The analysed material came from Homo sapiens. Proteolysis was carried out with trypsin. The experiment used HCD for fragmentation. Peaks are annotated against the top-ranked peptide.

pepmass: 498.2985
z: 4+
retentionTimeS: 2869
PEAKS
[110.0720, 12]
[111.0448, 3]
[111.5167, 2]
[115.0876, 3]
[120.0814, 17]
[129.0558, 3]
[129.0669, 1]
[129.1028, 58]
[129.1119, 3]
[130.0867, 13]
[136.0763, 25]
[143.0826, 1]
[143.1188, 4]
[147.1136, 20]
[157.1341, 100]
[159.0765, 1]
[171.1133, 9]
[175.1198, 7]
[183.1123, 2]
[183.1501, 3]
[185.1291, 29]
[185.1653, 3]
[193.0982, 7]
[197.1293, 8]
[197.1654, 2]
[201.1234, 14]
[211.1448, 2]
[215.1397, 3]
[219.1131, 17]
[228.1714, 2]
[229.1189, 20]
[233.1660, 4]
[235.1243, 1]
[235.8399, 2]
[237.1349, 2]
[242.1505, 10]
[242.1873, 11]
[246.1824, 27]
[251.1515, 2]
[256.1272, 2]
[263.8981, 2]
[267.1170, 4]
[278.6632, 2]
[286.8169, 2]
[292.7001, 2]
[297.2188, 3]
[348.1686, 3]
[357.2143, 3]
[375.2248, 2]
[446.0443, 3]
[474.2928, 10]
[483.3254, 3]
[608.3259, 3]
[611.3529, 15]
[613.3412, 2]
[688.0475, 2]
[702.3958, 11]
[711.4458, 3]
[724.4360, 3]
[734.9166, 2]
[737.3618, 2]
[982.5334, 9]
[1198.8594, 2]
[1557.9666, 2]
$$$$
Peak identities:
y1+ +K 147.1136
y2+ +V 246.1824
y3+ +E 375.2248
y4+ +V 474.2928
y5+ +H 611.3529
y6+ +L 724.4360
y6+++ 242.1505
y9+ +GSN 982.5334
b2+ +AL 185.1291
y1-H2O+ 129.1028
y1-NH3+ 130.0867
y2-H2O+ 228.1714
y3-H2O+ 357.2143
a2+ 157.1341
int(AA-CO) 115.0876
int(AA) 143.0826
int(VA-CO) 143.1188
int(VA) 171.1133
int(VE-CO) 201.1234
int(VE) 229.1189
int(HV) 237.1349
int(LK) 242.1873
int(LH) 251.1515
imm(H) 110.0720
Suggested sequence: ALVELKVAALGSNLHVEVK
How sure: 0.90
PTMs: none
Precursor mass error: +1.3 ppm
Protein match: Butyrophilin subfamily 3 member A2 (BTN3A2, P78410)
Taxon: Homo sapiens
Stretches of unproven order: A1-L2, V3-L10, G11-N13